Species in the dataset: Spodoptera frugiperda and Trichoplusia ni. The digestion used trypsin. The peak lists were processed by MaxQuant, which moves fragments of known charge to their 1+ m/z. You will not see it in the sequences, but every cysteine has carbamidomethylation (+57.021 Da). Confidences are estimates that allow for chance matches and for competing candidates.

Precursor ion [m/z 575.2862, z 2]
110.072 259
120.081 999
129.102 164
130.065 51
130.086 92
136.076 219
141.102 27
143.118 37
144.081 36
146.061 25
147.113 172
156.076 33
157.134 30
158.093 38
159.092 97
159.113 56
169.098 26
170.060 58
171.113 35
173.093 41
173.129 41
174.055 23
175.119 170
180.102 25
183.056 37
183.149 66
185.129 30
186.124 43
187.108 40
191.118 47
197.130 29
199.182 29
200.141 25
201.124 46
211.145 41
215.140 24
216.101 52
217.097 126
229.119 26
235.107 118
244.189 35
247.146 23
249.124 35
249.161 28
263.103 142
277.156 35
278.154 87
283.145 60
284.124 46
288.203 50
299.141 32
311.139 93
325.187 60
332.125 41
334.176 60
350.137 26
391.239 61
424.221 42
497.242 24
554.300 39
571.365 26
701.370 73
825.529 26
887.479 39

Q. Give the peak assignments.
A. 147.113 is y1 +K, 278.154 is y2 +M, 391.239 is y3 +L, 554.300 is y4 +Y, 701.370 is y5 +F, 887.479 is y7 +SV, 263.103 is b2 +FD, 350.137 is b3 +S, 129.102 is y1-H2O, 130.086 is y1-NH3, 332.125 is b3-H2O, 235.107 is a2, 159.113 is internal-SV-CO, 169.098 is internal-SV-H2O, 187.108 is internal-SV, 247.146 is internal-VF, 249.161 is internal-YL-CO, 277.156 is internal-YL, 283.145 is internal-FY-CO, 311.139 is internal-FY, 334.176 is internal-SVF, 424.221 is internal-FYL, 497.242 is internal-SVFY, 120.081 is imm. F, 136.076 is imm. Y

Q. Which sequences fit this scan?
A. FDSVFYLMK
How sure: 99%

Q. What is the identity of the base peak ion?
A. The peak at m/z 120.081 is the ion imm. F, which here means the immonium ion of phenylalanine.

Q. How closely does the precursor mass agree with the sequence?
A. Error +0.2 ppm vs. calculated m/z 575.2861.